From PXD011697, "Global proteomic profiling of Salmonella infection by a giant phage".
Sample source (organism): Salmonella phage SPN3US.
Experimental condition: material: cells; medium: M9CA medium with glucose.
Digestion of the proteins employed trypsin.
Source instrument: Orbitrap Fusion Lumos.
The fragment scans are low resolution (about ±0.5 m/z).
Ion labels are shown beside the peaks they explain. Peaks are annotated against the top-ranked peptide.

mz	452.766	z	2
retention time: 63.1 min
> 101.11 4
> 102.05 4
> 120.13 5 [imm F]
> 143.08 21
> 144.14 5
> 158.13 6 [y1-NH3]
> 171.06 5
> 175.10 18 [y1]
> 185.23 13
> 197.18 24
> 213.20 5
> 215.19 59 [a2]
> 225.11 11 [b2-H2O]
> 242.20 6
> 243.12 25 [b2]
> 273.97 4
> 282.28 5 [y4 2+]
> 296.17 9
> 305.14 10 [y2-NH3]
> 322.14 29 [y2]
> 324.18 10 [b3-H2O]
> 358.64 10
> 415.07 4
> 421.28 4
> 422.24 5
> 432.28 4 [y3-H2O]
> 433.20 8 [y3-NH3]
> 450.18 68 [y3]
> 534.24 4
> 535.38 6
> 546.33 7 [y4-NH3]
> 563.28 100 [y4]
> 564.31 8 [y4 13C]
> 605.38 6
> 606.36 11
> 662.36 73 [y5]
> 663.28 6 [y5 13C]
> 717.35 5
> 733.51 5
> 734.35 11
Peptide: ELVLQFR 99%
Chemical formula: C42H69N11O11
Explained intensity: 73%
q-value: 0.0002
Organism: Salmonella phage
Residues the ladder does not order: E1-L2